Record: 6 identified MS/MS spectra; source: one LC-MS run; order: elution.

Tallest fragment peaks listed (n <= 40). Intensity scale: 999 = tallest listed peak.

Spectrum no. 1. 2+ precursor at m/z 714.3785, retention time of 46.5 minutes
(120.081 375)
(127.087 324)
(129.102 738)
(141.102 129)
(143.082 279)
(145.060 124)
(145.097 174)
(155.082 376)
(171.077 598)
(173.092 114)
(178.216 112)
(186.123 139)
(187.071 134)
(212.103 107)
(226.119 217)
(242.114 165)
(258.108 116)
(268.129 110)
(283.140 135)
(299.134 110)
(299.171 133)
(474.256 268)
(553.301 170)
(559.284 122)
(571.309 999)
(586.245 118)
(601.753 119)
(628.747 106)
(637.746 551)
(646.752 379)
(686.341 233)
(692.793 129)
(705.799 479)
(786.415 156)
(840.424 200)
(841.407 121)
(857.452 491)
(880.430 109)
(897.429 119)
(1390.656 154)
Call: SGSQKALNAPPGTSL (90%)
Modifications: none
Formula: C60H102N18O22
Precursor mass error: +0.6 ppm
Cleavages seen: 5 of 14
Measured neutral mass: 1426.742 Da
Peak annotations:
(120.081 375) "?"
(127.087 324) "?"
(129.102 738) "?"
(141.102 129) "?"
(143.082 279) "?"
(145.060 124) "b2"
(145.097 174) "?"
(155.082 376) "?"
(171.077 598) "?"
(173.092 114) "?"
(178.216 112) "?"
(186.123 139) "?"
(187.071 134) "?"
(212.103 107) "?"
(226.119 217) "?"
(242.114 165) "?"
(258.108 116) "?"
(268.129 110) "?"
(283.140 135) "int. NAP"
(299.134 110) "?"
(299.171 133) "int. ALN"
(474.256 268) "y5"
(553.301 170) "y6-18"
(559.284 122) "b6"
(571.309 999) "y6"
(586.245 118) "?"
(601.753 119) "?"
(628.747 106) "?"
(637.746 551) "?"
(646.752 379) "?"
(686.341 233) "?"
(692.793 129) "?"
(705.799 479) "?"
(786.415 156) "b8"
(840.424 200) "b9-17"
(841.407 121) "?"
(857.452 491) "b9"
(880.430 109) "?"
(897.429 119) "?"
(1390.656 154) "?"

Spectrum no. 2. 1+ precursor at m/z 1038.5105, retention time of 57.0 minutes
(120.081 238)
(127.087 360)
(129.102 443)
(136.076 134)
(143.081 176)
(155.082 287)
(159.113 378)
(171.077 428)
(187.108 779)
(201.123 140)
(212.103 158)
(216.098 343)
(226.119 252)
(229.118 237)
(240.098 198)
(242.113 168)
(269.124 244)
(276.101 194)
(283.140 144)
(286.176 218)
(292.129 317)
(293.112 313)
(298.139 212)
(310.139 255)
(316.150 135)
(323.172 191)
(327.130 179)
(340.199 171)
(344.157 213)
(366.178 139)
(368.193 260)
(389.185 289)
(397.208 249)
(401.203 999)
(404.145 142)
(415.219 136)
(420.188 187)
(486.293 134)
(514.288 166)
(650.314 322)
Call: SVVDISQQY (99%)
Modifications: none
Formula: C45H71N11O17
Precursor mass error: +0.3 ppm
Cleavages seen: 5 of 8
Measured neutral mass: 1037.503 Da
Peak annotations:
(120.081 238) "?"
(127.087 360) "?"
(129.102 443) "?"
(136.076 134) "Imm-Y"
(143.081 176) "?"
(155.082 287) "?"
(159.113 378) "a2"
(171.077 428) "?"
(187.108 779) "b2"
(201.123 140) "?"
(212.103 158) "?"
(216.098 343) "?"
(226.119 252) "?"
(229.118 237) "?"
(240.098 198) "?"
(242.113 168) "?"
(269.124 244) "?"
(276.101 194) "?"
(283.140 144) "?"
(286.176 218) "b3"
(292.129 317) "y2-18"
(293.112 313) "?"
(298.139 212) "int. DIS-18"
(310.139 255) "y2"
(316.150 135) "int. DIS"
(323.172 191) "?"
(327.130 179) "?"
(340.199 171) "?"
(344.157 213) "int. SQQ"
(366.178 139) "?"
(368.193 260) "?"
(389.185 289) "?"
(397.208 249) "?"
(401.203 999) "b4"
(404.145 142) "?"
(415.219 136) "int. VDIS"
(420.188 187) "y3-18"
(486.293 134) "a5"
(514.288 166) "b5"
(650.314 322) "?"

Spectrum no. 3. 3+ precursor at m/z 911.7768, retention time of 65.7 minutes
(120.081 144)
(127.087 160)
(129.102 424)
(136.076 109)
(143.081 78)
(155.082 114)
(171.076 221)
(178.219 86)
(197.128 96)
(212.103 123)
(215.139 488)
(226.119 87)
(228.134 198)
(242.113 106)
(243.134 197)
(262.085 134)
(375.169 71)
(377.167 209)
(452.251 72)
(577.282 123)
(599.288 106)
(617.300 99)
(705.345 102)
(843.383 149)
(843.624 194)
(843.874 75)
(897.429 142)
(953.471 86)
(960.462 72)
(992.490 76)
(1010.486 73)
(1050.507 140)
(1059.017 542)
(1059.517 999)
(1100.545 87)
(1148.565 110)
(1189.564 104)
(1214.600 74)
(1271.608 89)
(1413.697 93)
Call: EILNM(+15.99)PNLNEEQRNGFIQSLKDD (90%)
Modifications: oxidation on M5
Formula: C115H185N33O42S
Precursor mass error: +0.4 ppm
Cleavages seen: 8 of 22
Measured neutral mass: 2732.309 Da
Peak annotations:
(120.081 144) "Imm-F"
(127.087 160) "?"
(129.102 424) "?"
(136.076 109) "?"
(143.081 78) "?"
(155.082 114) "?"
(171.076 221) "?"
(178.219 86) "?"
(197.128 96) "?"
(212.103 123) "?"
(215.139 488) "a2"
(226.119 87) "?"
(228.134 198) "?"
(242.113 106) "?"
(243.134 197) "b2"
(262.085 134) "?"
(375.169 71) "int. LNM(+15.99)"
(377.167 209) "y3"
(452.251 72) "b4-18"
(577.282 123) "y5"
(599.288 106) "b5-18"
(617.300 99) "b5"
(705.345 102) "y6"
(843.383 149) "?"
(843.624 194) "?"
(843.874 75) "?"
(897.429 142) "?"
(953.471 86) "y16^2"
(960.462 72) "?"
(992.490 76) "?"
(1010.486 73) "y17^2"
(1050.507 140) "y18-17^2"
(1059.017 542) "y18^2"
(1059.517 999) "y18^2 iso1"
(1100.545 87) "?"
(1148.565 110) "?"
(1189.564 104) "y20^2"
(1214.600 74) "?"
(1271.608 89) "?"
(1413.697 93) "?"

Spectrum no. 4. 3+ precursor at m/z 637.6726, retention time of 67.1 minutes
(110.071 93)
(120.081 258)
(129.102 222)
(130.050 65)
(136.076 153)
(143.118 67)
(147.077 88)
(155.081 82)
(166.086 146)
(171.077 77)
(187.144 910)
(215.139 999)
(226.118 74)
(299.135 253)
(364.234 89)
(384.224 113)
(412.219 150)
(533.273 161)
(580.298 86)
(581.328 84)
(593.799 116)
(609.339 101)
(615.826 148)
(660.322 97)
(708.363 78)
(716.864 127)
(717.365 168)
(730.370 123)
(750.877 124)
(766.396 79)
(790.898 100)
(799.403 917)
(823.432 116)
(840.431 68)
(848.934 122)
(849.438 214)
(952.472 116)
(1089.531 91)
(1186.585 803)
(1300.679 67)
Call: TLVPSNLPHEATRDTIF (99%)
Modifications: none
Formula: C85H135N23O27
Precursor mass error: +3.2 ppm
Cleavages seen: 9 of 16
Measured neutral mass: 1909.996 Da
Peak annotations:
(110.071 93) "Imm-H"
(120.081 258) "Imm-F"
(129.102 222) "?"
(130.050 65) "?"
(136.076 153) "?"
(143.118 67) "?"
(147.077 88) "?"
(155.081 82) "?"
(166.086 146) "y1"
(171.077 77) "?"
(187.144 910) "a2"
(215.139 999) "b2"
(226.118 74) "?"
(299.135 253) "int. PSN"
(364.234 89) "?"
(384.224 113) "?"
(412.219 150) "y7^2"
(533.273 161) "y14^3"
(580.298 86) "?"
(581.328 84) "?"
(593.799 116) "y10^2"
(609.339 101) "?"
(615.826 148) "?"
(660.322 97) "?"
(708.363 78) "?"
(716.864 127) "?"
(717.365 168) "?"
(730.370 123) "?"
(750.877 124) "y13^2"
(766.396 79) "b14^2"
(790.898 100) "?"
(799.403 917) "y14^2"
(823.432 116) "y7"
(840.431 68) "?"
(848.934 122) "y15^2"
(849.438 214) "y15^2 iso1"
(952.472 116) "y8"
(1089.531 91) "y9"
(1186.585 803) "y10"
(1300.679 67) "?"

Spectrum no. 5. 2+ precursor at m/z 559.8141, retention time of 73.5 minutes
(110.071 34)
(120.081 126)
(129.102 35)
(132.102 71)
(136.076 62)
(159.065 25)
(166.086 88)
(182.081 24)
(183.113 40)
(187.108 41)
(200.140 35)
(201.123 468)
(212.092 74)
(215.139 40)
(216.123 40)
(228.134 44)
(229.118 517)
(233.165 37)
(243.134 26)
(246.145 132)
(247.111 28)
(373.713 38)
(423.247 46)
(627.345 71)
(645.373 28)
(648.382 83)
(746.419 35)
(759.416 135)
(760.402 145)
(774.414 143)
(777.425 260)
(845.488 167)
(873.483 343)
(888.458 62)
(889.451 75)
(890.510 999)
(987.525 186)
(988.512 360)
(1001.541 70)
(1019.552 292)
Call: VELERFVNL (99%)
Modifications: none
Formula: C51H83N13O15
Precursor mass error: +0.4 ppm
Cleavages seen: 8 of 8
Measured neutral mass: 1117.614 Da
Peak annotations:
(110.071 34) "?"
(120.081 126) "Imm-F"
(129.102 35) "?"
(132.102 71) "y1"
(136.076 62) "?"
(159.065 25) "?"
(166.086 88) "?"
(182.081 24) "?"
(183.113 40) "?"
(187.108 41) "?"
(200.140 35) "?"
(201.123 468) "a2"
(212.092 74) "?"
(215.139 40) "int. EL-28"
(216.123 40) "?"
(228.134 44) "y2-18"
(229.118 517) "b2"
(233.165 37) "?"
(243.134 26) "int. EL"
(246.145 132) "y2"
(247.111 28) "?"
(373.713 38) "?"
(423.247 46) "?"
(627.345 71) "b5"
(645.373 28) "?"
(648.382 83) "y5"
(746.419 35) "a6"
(759.416 135) "y6-18"
(760.402 145) "y6-17"
(774.414 143) "b6"
(777.425 260) "y6"
(845.488 167) "a7"
(873.483 343) "b7"
(888.458 62) "?"
(889.451 75) "?"
(890.510 999) "y7"
(987.525 186) "b8"
(988.512 360) "?"
(1001.541 70) "y8-18"
(1019.552 292) "y8"

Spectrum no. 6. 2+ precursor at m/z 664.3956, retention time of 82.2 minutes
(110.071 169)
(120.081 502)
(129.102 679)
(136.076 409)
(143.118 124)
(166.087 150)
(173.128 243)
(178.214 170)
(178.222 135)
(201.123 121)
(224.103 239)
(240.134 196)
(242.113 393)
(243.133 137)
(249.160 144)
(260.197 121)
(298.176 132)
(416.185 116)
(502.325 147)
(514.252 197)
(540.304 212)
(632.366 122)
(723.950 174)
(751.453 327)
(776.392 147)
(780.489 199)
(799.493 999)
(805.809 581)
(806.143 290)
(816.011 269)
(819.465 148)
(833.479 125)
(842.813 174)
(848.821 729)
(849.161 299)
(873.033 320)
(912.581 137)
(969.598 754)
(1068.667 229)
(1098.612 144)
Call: ASTVGLPTVLEKL (99%)
Modifications: none
Formula: C60H106N14O19
Precursor mass error: +0.6 ppm
Cleavages seen: 6 of 12
Measured neutral mass: 1326.777 Da
Peak annotations:
(110.071 169) "?"
(120.081 502) "?"
(129.102 679) "?"
(136.076 409) "?"
(143.118 124) "?"
(166.087 150) "?"
(173.128 243) "?"
(178.214 170) "?"
(178.222 135) "?"
(201.123 121) "?"
(224.103 239) "?"
(240.134 196) "?"
(242.113 393) "b3-18"
(243.133 137) "?"
(249.160 144) "?"
(260.197 121) "y2"
(298.176 132) "int. PTV"
(416.185 116) "?"
(502.325 147) "y4"
(514.252 197) "?"
(540.304 212) "int. PTVLE"
(632.366 122) "?"
(723.950 174) "?"
(751.453 327) "?"
(776.392 147) "?"
(780.489 199) "?"
(799.493 999) "y7"
(805.809 581) "?"
(806.143 290) "?"
(816.011 269) "?"
(819.465 148) "?"
(833.479 125) "?"
(842.813 174) "?"
(848.821 729) "?"
(849.161 299) "?"
(873.033 320) "?"
(912.581 137) "y8"
(969.598 754) "y9"
(1068.667 229) "y10"
(1098.612 144) "?"

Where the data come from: organism=Homo sapiens. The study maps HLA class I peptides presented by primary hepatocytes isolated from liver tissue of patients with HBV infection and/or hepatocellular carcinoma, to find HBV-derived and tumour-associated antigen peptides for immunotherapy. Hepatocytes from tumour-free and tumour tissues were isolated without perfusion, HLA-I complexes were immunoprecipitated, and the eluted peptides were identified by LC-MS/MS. Experimental condition: extract: HLA-I bound peptides (immunoprecipitation). These peptides were analyzed without prior protease digestion. Recorded with HCD fragmentation (instrument: Orbitrap Fusion Lumos).